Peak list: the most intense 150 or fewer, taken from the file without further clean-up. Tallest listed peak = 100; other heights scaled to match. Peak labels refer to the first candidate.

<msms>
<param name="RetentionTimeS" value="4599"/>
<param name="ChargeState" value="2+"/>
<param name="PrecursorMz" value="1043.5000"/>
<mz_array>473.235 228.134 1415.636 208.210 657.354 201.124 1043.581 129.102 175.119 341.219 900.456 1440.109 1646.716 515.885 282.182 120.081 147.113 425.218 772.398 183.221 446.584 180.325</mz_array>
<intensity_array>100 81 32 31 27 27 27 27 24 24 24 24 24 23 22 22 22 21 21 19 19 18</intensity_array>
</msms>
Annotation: 147.11 (y1) | 473.24 (y5) | 657.35 (y7) | 772.40 (y8) | 900.46 (y10) | 1415.64 (y14) | 1646.72 (y16) | 228.13 (b3) | 341.22 (b4) | 129.10 (y1-H2O)
First choice: GAVLVC(+57.02)AWAEEGADALGPDGK [90%]
Chemical formula: C90H140N24O31S
Calculated monoisotopic mass: 2084.9837 Da
Matched intensity: 58%
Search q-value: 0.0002
From protein: Ketohexokinase (KHK, P50053)
Location: 218-238
Precursor neutral mass: 2084.985 Da
Order not shown by the fragments: G1-V3, C6-A7, W8-E11, G12-A13, A15-L16, G17-G20

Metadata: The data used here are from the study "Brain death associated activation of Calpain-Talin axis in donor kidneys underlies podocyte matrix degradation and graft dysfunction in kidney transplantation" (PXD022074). The sample was taken from Homo sapiens. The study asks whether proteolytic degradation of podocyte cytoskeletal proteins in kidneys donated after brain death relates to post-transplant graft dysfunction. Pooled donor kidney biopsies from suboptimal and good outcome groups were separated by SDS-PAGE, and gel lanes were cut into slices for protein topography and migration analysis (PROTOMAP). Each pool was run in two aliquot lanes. Conditions of this sample: run type: fraction series; material: kidney cortex biopsy, pooled; fraction: gel slice 17. The digesting enzyme was trypsin. Measurements were performed with Q Exactive HF as the instrument.